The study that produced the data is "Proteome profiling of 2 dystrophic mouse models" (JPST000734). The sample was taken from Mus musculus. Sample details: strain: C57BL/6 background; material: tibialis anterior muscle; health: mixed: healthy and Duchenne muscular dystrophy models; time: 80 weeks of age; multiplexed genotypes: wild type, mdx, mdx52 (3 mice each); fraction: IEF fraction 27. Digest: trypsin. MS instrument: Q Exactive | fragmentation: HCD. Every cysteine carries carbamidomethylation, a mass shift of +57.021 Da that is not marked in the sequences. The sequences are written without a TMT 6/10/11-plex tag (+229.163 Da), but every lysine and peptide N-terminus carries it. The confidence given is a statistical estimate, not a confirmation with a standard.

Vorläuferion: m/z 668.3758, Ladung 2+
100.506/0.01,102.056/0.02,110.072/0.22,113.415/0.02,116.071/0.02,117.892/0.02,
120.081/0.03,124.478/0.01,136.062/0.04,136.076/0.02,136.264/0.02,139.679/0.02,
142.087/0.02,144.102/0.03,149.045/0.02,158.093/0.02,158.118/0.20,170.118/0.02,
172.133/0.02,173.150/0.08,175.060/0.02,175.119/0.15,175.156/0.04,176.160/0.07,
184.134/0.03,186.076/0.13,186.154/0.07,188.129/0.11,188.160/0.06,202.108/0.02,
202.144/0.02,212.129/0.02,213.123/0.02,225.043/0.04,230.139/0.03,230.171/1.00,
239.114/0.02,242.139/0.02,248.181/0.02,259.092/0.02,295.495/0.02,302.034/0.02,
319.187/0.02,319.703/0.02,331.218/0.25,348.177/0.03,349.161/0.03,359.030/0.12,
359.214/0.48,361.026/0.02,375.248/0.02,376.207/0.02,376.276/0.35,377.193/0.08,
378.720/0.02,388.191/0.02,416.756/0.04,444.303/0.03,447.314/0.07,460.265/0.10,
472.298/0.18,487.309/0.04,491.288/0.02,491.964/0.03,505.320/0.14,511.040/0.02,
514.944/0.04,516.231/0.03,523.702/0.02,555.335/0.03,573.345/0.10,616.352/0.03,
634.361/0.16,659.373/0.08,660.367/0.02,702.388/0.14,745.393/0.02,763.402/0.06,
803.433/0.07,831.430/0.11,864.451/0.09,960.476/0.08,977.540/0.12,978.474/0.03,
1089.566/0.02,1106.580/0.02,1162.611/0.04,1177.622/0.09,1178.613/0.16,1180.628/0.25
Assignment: ELTEEEK
Est. probability: 0.99
Calculated monoisotopic mass: 1334.7335 Da; Precursor mass error: +2.6 ppm; Share of listed intensity explained: 53%; Bonds covered: 6 of 6; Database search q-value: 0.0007; Neutral mass: 1334.737 Da
What each peak is: 102.06 (E immonium); 230.17 (intact tag); 331.22 (a1+); 359.21 (b1+); 376.28 (y1+); 444.30 (a2+); 472.30 (b2+); 487.31 (y2-H2O+); 505.32 (y2+); 555.34 (b3-H2O+); 573.35 (b3+); 616.35 (y3-H2O+); 634.36 (y3+); 659.37 (prec-H2O++); 702.39 (b4+); 745.39 (y4-H2O+); 763.40 (y4+); 803.43 (a5+); 831.43 (b5+); 864.45 (y5+); 960.48 (b6+); 977.54 (y6+)